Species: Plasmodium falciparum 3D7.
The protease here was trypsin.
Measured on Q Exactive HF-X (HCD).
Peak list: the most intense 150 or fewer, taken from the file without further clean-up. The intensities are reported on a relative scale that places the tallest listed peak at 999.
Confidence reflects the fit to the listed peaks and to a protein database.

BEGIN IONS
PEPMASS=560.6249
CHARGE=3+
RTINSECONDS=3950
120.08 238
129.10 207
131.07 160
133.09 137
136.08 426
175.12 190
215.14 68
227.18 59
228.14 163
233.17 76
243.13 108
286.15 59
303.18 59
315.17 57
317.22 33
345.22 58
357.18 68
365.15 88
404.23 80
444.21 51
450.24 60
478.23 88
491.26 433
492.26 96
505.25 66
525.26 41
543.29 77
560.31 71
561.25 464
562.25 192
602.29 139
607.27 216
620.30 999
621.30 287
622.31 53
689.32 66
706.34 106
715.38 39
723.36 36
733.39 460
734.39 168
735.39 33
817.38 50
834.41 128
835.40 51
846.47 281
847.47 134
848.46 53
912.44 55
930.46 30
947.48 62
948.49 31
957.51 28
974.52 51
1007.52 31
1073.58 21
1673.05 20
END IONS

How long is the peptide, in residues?
It contains 14 residues.

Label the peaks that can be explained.
175.12 is y1; 303.18 is y2; 404.23 is y3; 491.26 is y4; 620.30 is y5; 733.39 is y6; 846.47 is y7; 715.38 is y12²⁺; 365.15 is b3; 478.23 is b4; 607.27 is b5; 706.34 is b6; 834.41 is b7; 947.48 is b8; 286.15 is y2-NH3; 602.29 is y5-H2O; 957.51 is y8-NH3; 689.32 is b6-NH3; 817.38 is b7-NH3; 930.46 is b8-NH3; 450.24 is a4; 215.14 is int LE-CO; 227.18 is int LI; 228.14 is int NL; 243.13 is int LE; 315.17 is int SNL; 357.18 is int NLE; 444.21 is int SNLE; 136.08 is imm. Y; 492.26 is y4 iso1; 621.30 is y5 iso1; 622.31 is y5 iso2; 734.39 is y6 iso1; 735.39 is y6 iso2; 847.47 is y7 iso1; 848.46 is y7 iso2; 948.49 is b8 iso1

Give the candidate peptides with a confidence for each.
YSNLEVQLIESTQR (almost certain)

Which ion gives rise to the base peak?
Peak at m/z 620.30, assigned y5: the last 5 residues (ESTQR), charge 1+.

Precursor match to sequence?
The calculated m/z is 560.6248, so the error is +0.2 ppm.